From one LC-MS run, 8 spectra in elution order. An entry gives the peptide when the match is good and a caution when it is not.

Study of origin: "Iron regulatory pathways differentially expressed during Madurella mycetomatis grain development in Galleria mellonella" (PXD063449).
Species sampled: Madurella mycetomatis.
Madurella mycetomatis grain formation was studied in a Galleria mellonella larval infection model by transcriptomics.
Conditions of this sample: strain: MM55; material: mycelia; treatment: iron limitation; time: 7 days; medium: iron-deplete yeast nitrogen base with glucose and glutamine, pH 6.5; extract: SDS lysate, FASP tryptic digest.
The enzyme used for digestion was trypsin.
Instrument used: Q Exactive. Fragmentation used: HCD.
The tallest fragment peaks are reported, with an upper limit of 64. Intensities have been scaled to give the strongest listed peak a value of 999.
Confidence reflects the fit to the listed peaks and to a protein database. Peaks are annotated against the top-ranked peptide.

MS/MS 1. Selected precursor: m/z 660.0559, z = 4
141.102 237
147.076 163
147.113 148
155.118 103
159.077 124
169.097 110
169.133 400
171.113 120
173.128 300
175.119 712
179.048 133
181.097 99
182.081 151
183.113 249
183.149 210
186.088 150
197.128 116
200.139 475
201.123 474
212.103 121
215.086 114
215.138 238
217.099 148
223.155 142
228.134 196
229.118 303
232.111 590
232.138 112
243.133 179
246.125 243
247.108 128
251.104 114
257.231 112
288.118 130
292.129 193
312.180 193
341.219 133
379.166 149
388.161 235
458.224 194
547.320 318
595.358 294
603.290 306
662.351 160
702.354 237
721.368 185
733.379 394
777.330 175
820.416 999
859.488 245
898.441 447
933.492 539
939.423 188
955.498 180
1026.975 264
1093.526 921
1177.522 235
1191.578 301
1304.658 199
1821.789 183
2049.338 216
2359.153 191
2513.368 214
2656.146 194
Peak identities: 175.12: y1 +R, 312.18: y2 +H, 898.44: y7, 1191.58: y10 +GHV, 1304.66: y11 +L, 721.37: y12++ +H, 229.12: b2 +VE, 201.12: a2
Putative IDs:
1. VEC[+57.0215]PVGSGDYMHLGHVSEEIQHR selected as M+1	0.90
Mods: carbamidomethylation on C3
Elemental formula: C111H170N34O37S2
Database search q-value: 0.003
From protein: Mannosyl-oligosaccharide glucosidase (MMYC01_205534, A0A175W320)

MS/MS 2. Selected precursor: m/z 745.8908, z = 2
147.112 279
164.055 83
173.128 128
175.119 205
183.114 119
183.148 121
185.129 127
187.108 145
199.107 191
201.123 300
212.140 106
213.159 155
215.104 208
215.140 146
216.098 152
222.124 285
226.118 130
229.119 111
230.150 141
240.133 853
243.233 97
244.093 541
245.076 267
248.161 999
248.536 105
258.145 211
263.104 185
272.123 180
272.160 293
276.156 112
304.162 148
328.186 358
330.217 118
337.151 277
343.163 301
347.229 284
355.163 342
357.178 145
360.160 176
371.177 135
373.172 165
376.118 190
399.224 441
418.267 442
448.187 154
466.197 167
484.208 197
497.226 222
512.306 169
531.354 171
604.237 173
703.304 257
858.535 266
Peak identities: 147.11: y1 +K, 248.16: y2 +T, 347.23: y3 +V, 418.27: y4 +A, 531.35: y5 +I, 858.54: y8 +IDV, 258.15: b2 +EK, 373.17: b3 +D, 240.13: b2-H2O, 355.16: b3-H2O, 484.21: b4-H2O, 230.15: a2, 272.16: int(AVT), 328.19: int(IDV), 360.16: int(MID), 376.12: int(DEM), 399.22: int(DVIA)
Putative IDs:
1. EKDEMIDVIAVTK	0.99
Mods: none
Elemental formula: C64H111N15O23S
Precursor mass error: -1.8 ppm
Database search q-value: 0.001
From protein: Large ribosomal subunit protein uL3 (MMYC01_200726, A0A175WGT8)

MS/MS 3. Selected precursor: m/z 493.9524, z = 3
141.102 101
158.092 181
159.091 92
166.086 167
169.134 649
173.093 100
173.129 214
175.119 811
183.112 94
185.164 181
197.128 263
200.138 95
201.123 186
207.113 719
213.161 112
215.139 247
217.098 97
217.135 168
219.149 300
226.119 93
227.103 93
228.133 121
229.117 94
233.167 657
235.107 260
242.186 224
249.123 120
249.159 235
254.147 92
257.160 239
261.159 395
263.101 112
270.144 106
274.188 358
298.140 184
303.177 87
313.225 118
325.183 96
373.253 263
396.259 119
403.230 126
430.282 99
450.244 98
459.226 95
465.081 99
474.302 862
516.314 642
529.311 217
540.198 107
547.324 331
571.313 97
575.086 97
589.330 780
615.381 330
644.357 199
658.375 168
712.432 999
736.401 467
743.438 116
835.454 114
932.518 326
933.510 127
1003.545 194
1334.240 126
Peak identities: 175.12: y1 +R, 274.19: y2 +V, 373.25: y3 +V, 474.30: y4 +T, 589.33: y5 +D, 736.40: y6 +F, 835.45: y7 +V, 932.52: y8 +P, 1003.55: y9 +A, 235.11: b2 +AY, 547.32: b5 +LKA, 743.44: b7 +PV, 158.09: y1-NH3, 257.16: y2-NH3, 571.31: y5-H2O, 217.10: b2-H2O, 529.31: b5-H2O, 644.36: b12-NH3++, 207.11: a2, 169.13: int(PV-CO), 173.13: int(TV-CO), 183.11: int(TV-H2O), 197.13: int(PV), 200.14: int(KA), 201.12: int(TV), 242.19: int(LK), 263.10: int(FD), 313.23: int(LKA), 396.26: int(KAPV), 459.23: int(PVFD)
Putative IDs:
1. AYLKAPVFDTVVR selected as M+1	0.99
Mods: none
Elemental formula: C70H111N17O18
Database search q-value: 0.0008
From protein: alcohol dehydrogenase (MMYC01_200737, A0A175WGF1)

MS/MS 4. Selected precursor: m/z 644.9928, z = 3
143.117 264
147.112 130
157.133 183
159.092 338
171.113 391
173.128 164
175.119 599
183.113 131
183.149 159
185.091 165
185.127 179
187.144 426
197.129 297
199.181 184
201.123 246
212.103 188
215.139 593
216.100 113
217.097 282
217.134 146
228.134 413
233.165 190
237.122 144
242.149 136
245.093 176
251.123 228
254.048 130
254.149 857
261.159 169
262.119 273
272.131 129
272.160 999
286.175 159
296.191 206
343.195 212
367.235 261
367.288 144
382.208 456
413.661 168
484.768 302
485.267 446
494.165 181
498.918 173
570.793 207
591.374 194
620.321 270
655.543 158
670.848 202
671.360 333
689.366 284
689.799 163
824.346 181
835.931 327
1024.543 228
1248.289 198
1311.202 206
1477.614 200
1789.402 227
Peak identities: 175.12: y1 +R, 591.37: y4 +FIR, 296.19: y4++, 484.77: y7++ +VYD, 570.79: y9++ +GD, 620.32: y10++ +V, 670.85: y11++ +T, 835.93: y14++ +TTQ, 262.12: b2 +FN, 689.37: y5-NH3, 245.09: b2-NH3, 485.27: y7++ isotope
Putative IDs:
1. FNTTQTVGDVYDFIRR selected as M+1	0.90
Mods: none
Elemental formula: C86H130N24O27
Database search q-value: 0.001
From protein: UBX domain-containing protein 1 (MMYC01_208830, A0A175VRE8)

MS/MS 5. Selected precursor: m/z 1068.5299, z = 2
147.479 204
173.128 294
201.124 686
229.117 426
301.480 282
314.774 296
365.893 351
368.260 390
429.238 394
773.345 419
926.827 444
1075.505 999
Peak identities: 1075.51: y11, 201.12: b2 +TV, 429.24: b4 +VE, 173.13: a2, 229.12: int(VE)
Putative IDs:
1. TVVEYLDQIGGPGMDTEIAK	0.60

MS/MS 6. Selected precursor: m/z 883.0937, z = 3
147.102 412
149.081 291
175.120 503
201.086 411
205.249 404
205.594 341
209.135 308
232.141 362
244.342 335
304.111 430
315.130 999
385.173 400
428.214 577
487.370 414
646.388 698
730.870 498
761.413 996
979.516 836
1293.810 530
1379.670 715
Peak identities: 175.12: y1 +R, 232.14: y2 +G, 646.39: y6, 761.41: y7 +D, 979.52: y9 +AF, 201.09: b2 +AE, 315.13: b3 +N, 428.21: b4 +I, 304.11: int(SDT)
Putative IDs:
1. AENIIVSDTFLDDM[+15.9949]SAFDLTTVGR selected as M+1	0.90
Mods: oxidation on M14
Elemental formula: C114H180N28O42S
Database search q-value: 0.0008
From protein: Protein ecm33 (MMYC01_201119, A0A175WE26)

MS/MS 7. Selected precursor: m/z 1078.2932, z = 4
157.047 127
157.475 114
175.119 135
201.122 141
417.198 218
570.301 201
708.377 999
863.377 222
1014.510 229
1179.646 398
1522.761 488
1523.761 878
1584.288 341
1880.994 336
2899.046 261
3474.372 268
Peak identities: 175.12: y1 +R, 708.38: y6, 1179.65: y11, 1522.76: y14 +PMD, 201.12: b2 +VT, 417.20: int(STLD), 1523.76: y14 isotope
Putative IDs:
1. VTSNVSTLDILPTMC[+57.0215]DLAGTKPDPFLPMDGTSLLPHLEGR selected as M+1	0.50
2. VTSN[+0.9840]VSTLDILPTMC[+57.0215]DLAGTKPDPFLPMDGTSLLPHLEGR	0.10
A deamidated peptide is hard to tell from a heavier isotope of the unmodified one.

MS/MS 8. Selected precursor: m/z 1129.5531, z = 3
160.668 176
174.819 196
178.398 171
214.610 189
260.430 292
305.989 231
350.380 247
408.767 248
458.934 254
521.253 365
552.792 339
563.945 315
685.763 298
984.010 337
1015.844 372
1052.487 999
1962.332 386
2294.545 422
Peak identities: 521.25: y4, 1052.49: y9
Putative IDs:
1. ENINVLIENIDKAAQDEYFLPFTADQMSR selected as M+2	0.55